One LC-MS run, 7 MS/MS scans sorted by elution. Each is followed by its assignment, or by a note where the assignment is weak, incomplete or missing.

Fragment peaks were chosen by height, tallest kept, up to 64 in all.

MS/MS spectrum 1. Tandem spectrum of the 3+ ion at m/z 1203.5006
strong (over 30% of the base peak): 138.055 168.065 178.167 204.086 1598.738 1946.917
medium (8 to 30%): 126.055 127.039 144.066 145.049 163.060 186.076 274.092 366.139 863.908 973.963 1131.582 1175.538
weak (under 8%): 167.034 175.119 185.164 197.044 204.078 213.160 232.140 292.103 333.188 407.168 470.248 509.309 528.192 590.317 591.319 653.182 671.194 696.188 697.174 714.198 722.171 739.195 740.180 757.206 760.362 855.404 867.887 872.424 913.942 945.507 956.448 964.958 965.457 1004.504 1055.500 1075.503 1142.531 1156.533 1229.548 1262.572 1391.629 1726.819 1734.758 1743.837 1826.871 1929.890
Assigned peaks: 138.055 (ox HexNAc fragment); 144.066 (ox HexNAc fragment); 168.065 (ox HexNAc-2H2O); 175.119 (y1); 185.164 (a2); 186.076 (ox HexNAc-H2O); 204.086 (ox HexNAc); 213.160 (b2); 232.140 (y2); 333.188 (y3); 366.139 (ox HexHexNAc); 470.248 (y4); 528.192 (ox Hex2HexNAc); 872.424 (Y0^2); 973.963 (Y1^2); 1075.503 (Y2^2); 1156.533 (Y3^2); 1743.837 (Y0); 1946.917 (Y1)
Leading candidate: VLTNQESPYQNHTGR plus an N-glycan near 1865 Da; its composition is open [high]

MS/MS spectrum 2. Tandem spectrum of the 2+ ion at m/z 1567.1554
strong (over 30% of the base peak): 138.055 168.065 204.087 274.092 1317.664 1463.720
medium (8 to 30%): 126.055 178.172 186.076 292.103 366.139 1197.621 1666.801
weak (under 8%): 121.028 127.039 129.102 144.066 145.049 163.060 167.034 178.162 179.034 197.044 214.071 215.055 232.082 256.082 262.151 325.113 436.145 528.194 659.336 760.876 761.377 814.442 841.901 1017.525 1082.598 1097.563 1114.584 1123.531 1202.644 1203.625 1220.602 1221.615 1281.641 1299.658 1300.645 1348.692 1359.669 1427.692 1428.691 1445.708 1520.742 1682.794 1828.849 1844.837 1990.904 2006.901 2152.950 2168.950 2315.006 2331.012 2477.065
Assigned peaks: 138.055 (ox HexNAc fragment); 144.066 (ox HexNAc fragment); 168.065 (ox HexNAc-2H2O); 186.076 (ox HexNAc-H2O); 204.087 (ox HexNAc); 262.151 (y2); 274.092 (ox NeuAc-H2O); 292.103 (ox NeuAc); 366.139 (ox HexHexNAc); 528.194 (ox Hex2HexNAc); 659.336 (Y1^2); 760.876 (Y2^2); 761.377 (Y2^2 isotope); 814.442 (y7); 841.901 (Y3^2); 1114.584 (Y0); 1317.664 (Y1); 1463.720 (Y1+Fuc); 1520.742 (Y2); 1666.801 (Y2+Fuc); 1682.794 (Y3); 1844.837 (Y4); 2006.901 (Y5)
Leading candidate: DGKPLLN(HexNAc3Hex6Fuc1NeuAc1)DSR [high]

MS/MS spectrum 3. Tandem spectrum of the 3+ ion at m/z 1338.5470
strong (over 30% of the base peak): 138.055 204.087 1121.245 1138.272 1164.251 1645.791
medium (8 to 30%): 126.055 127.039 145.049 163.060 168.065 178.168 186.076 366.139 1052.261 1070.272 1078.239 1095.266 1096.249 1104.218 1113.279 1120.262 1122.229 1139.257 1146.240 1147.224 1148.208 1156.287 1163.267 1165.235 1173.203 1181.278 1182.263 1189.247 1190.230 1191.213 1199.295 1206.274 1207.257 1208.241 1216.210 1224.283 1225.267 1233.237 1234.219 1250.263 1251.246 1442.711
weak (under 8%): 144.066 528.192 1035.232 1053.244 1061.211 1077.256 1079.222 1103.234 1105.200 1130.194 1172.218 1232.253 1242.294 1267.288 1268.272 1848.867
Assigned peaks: no ion series assigned
Leading candidate: unknown

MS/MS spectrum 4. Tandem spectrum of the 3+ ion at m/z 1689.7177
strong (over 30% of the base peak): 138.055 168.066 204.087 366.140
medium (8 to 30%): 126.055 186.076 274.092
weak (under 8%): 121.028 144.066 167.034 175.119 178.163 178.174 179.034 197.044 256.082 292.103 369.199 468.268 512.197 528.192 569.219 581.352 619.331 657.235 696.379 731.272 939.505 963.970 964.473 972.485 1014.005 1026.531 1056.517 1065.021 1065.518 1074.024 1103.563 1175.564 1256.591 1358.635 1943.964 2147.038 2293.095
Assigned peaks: 138.055 (ox HexNAc fragment); 144.066 (ox HexNAc fragment); 168.066 (ox HexNAc-2H2O); 175.119 (y1); 186.076 (ox HexNAc-H2O); 204.087 (ox HexNAc); 274.092 (ox NeuAc-H2O); 292.103 (ox NeuAc); 366.140 (ox HexHexNAc); 369.199 (y3); 468.268 (y4); 512.197 (ox HexHexNAcFuc); 528.192 (ox Hex2HexNAc); 581.352 (y5); 657.235 (ox HexHexNAcNeuAc); 696.379 (y6); 939.505 (y9); 972.485 (Y0^2); 1026.531 (y10); 1074.024 (Y1^2); 1175.564 (Y2^2); 1256.591 (Y3^2); 1943.964 (Y0); 2147.038 (Y1); 2293.095 (Y1+Fuc)
Leading candidate: TQLTC(cam)SLNSSGVDIVGHR plus an N-glycan near 3123 Da; its composition is open [high]

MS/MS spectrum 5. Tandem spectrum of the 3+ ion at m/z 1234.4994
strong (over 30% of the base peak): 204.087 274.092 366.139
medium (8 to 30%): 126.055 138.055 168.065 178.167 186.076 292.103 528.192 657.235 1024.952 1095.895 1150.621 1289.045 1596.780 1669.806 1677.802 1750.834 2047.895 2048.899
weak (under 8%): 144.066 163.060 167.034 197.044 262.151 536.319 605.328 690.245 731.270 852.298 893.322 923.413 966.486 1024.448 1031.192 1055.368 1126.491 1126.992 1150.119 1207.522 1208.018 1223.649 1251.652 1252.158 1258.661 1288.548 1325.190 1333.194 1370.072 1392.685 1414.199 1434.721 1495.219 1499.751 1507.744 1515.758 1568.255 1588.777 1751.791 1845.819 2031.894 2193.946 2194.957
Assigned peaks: no ion series assigned
Leading candidate: no confident match

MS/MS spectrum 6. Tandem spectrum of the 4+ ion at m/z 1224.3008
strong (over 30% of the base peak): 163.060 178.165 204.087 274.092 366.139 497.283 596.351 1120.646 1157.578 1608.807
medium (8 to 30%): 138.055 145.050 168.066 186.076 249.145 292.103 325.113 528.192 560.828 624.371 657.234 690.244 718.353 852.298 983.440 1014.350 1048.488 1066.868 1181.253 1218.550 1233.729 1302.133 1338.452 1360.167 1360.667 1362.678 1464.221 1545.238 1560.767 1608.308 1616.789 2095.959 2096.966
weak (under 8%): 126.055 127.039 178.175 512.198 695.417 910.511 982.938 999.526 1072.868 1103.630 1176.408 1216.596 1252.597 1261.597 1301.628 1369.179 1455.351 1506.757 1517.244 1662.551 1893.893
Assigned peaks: 138.055 (ox HexNAc fragment); 168.066 (ox HexNAc-2H2O); 186.076 (ox HexNAc-H2O); 204.087 (ox HexNAc); 249.145 (y4^2); 274.092 (ox NeuAc-H2O); 292.103 (ox NeuAc); 366.139 (ox HexHexNAc); 497.283 (y4); 512.198 (ox HexHexNAcFuc); 528.192 (ox Hex2HexNAc); 560.828 (y10^2); 596.351 (y5); 624.371 (internal-PLNTVV); 657.234 (ox HexHexNAcNeuAc); 695.417 (y6); 910.511 (y8); 1103.630 (y10-NH3); 1120.646 (y10); 1218.550 (b9); 1233.729 (y11); 1506.757 (Y0^2); 1608.308 (Y1^2); 1608.807 (Y1^2 isotope)
Leading candidate: YPQDYQFYIQNFTALPLNTVVPPQR carrying about 1882 Da of N-glycan of unsettled composition [high]

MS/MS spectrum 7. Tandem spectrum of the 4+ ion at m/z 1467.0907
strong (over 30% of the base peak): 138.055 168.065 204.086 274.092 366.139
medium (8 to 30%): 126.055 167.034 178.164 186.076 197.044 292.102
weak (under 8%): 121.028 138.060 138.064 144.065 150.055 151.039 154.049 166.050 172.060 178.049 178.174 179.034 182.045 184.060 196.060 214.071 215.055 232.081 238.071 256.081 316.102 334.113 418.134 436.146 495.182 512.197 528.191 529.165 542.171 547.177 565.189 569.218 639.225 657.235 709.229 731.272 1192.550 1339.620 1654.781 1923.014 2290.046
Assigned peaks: no ion series assigned
Leading candidate: no reliable match

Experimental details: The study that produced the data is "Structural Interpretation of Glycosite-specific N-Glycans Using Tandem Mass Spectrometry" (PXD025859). Conditions of this sample: organism: Mus musculus; material: brain; treatment: untreated; extract: C18 desalting, MAX then HILIC glycopeptide enrichment. Digestion of the proteins employed trypsin. Spectra from Orbitrap Fusion Lumos, fragmentation method HCD.